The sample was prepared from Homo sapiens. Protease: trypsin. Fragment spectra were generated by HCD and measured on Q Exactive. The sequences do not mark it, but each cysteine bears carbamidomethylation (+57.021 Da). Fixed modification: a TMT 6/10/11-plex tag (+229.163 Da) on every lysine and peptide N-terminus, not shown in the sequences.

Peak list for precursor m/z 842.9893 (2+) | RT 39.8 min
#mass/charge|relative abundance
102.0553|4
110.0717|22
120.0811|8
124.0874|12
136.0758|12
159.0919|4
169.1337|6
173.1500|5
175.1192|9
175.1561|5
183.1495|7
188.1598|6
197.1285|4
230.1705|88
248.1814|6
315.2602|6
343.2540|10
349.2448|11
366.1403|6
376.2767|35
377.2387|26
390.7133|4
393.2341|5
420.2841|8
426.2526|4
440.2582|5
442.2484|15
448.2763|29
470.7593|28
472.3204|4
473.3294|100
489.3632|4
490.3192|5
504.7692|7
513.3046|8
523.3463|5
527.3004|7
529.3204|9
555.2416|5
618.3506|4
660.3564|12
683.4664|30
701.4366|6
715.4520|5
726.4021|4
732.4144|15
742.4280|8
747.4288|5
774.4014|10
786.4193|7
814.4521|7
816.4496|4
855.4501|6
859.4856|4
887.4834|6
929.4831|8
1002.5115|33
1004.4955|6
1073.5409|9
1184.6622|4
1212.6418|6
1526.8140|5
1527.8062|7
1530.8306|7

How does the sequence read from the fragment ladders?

The precursor ion (m/z 842.9893, charge 2+) has a neutral mass of 1683.964 Da.

From a start of water plus a proton (19.018), the y ions read from the C-terminal end:
y1 376.2767: +357.2589 = K(+229.16)
y2 473.3294: +97.0527 = P
y4 683.4664: +210.1370 = a gap that could be L/I + P
Delta (MH+ - last y): 1001.50 = unidentified residues

We read the b series from the N-terminus, starting from a proton (1.007):
b1 377.2387: +376.2314 = F with the terminal +229.16
b2 448.2763: +71.0376 = A
b4 660.3564: +212.0801 = a gap that could be D + P
b5 774.4014: +114.0450 = N
b6 887.4834: +113.0820 = L/I
b7 1002.5115: +115.0281 = D
b9 1212.6418: +210.1303 = a gap that could be L/I + P
Last b -> MH+ - H2O (whole peptide): 454.32 = a gap that could be K(+229.16) + P

So far the sequence reads FA{212.0801}NLD{210.1303}PK, with masses in place of the unread parts. L = Leu or Ile.

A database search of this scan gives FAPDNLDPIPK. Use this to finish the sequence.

212.0801 Da is PD, whose residues add up to 212.080.
210.1303 Da is PI, whose residues add up to 210.137.
Whole peptide: calculated 1683.960 Da, measured 1683.964.

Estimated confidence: 99%
Assigned peaks: [(473.3294, "y2"), (230.1705, "cleaved tag"), (376.2767, "y1"), (1002.5115, "b7"), (683.4664, "y4"), (448.2763, "b2"), (377.2387, "b1"), (660.3564, "b4"), (349.2448, "a1"), (774.4014, "b5"), (120.0811, "imm(F)"), (420.2841, "a2"), (887.4834, "b6"), (1212.6418, "b9"), (555.2416, "internal PDNLD"), (859.4856, "a6")]